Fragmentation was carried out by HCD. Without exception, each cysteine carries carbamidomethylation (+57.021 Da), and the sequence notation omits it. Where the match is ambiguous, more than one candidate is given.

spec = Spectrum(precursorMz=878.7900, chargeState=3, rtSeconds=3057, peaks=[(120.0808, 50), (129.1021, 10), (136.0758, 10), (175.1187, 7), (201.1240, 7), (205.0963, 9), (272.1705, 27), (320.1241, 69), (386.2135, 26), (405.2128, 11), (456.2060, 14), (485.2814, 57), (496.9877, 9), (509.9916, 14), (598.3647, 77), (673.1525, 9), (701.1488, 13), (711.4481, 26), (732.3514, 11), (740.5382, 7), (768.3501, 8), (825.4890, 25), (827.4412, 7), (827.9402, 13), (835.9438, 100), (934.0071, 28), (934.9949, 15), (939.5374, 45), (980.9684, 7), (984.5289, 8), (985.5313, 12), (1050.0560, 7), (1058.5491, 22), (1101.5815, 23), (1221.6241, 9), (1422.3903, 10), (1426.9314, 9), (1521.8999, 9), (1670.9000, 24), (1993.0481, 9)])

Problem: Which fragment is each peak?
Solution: y1 +R = 175.1187; y2 +P = 272.1705; y3 +N = 386.2135; y4 +V = 485.2814; y5 +I = 598.3647; y6 +L = 711.4481; y7 +N = 825.4890; y8 +N = 939.5374; y14 2+ = 835.9438; y16 2+ +PV = 934.0071; y17 2+ +T = 984.5289; y19 2+ +SF = 1101.5815; b2 +FG = 205.0963; b3 +D = 320.1241; b7 = 768.3501; b22-H2O 2+ = 1221.6241; internal LS = 201.1240; internal PKDD = 456.2060; internal PKDDLY = 732.3514; Imm-F = 120.0808; Imm-Y = 136.0758

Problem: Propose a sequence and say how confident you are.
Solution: FGDLSFTPVPKDDLYNNLIVNPR (firm)

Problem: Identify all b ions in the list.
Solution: b2, b3 and b7.